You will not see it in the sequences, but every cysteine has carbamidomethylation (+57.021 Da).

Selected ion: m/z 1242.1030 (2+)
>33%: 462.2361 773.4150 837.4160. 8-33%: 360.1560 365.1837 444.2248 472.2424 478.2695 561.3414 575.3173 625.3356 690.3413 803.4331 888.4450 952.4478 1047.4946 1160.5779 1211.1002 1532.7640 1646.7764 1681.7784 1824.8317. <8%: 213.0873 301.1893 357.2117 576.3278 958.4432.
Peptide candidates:
1. AFKDIDIEDLEELDPDFIM[Oxidation]AK	almost certain, 99%
Molecular formula: C111H171N23O39S; Theoretical neutral mass: 2482.1825 Da; Precursor mass error: +3.6 ppm; Explained intensity: 88%; Bond coverage: 11 of 20; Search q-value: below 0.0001; Source protein: Eukaryotic translation initiation factor 3 subunit A (EIF3A, Q14152); Residues: 652-672; Residues the ladder does not order: A1-D4, E8-D9, E11-L13, P15-D16, M19-K21
Labelled peaks:
213.0873 → internal DP
357.2117 → internal KDI
360.1560 → internal PDF
365.1837 → y3
444.2248 → b4-H2O
462.2361 → b4
472.2424 → internal KDID
478.2695 → y4
561.3414 → y5-CH4SO
575.3173 → b5
625.3356 → y5
690.3413 → b6
773.4150 → y7-CH4SO
803.4331 → b7
837.4160 → y7
888.4450 → y8-CH4SO
952.4478 → y8
1047.4946 → b9
1160.5779 → b10
1646.7764 → b14

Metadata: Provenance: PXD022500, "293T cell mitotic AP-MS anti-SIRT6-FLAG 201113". The sample analysed here came from Homo sapiens. Experimental condition: strain: HEK293T; material: cells; treatment: paclitaxel (mitotic arrest); time: mitosis; medium: DMEM with 10% fetal bovine serum; extract: anti-FLAG immunoprecipitation, in-gel digest. Protein cleavage by trypsin. How were the spectra acquired? On Q Exactive HF, using HCD.